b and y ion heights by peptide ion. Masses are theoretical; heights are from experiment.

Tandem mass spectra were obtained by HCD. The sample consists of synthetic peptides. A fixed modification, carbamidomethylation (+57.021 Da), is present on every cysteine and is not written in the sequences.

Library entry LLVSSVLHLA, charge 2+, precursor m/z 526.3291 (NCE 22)
203.139	3	y2
227.175	99	b2
326.244	21	b3
340.198	6	y3
413.245	22	y8^2
425.263	2	b8^2
453.282	7	y4
469.787	4	y9^2
481.805	5	b9^2
500.308	2	b5
552.350	8	y5
599.376	3	b6
639.382	32	y6
726.414	56	y7
825.483	100	y8
849.519	3	b8
938.567	6	y9

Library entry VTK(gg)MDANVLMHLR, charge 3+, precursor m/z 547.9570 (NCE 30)
175.119	15	y1
201.123	21	b2
213.135	8	y3^2
278.655	12	y4^2
288.203	13	y2
335.197	14	y5^2
384.731	8	y6^2
425.262	52	y3
437.708	6	b7^2
441.753	5	y7^2
443.261	9	b3
477.271	9	y8^2
487.242	3	b8^2
534.785	12	y9^2
556.302	100	y4
600.305	34	y10^2
669.386	94	y5
689.329	3	b5
721.374	45	y11^2
760.366	8	b6
768.455	17	y6
771.898	25	y12^2
874.409	27	b7
882.498	12	y7
953.535	8	y8
973.477	12	b8
1068.562	13	y9
1199.602	9	y10

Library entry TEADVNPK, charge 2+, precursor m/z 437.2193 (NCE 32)
147.113	17	y1
231.098	52	b2
244.166	82	y2
358.208	19	y3
457.277	35	y4
572.304	25	y5
643.341	100	y6
772.384	17	y7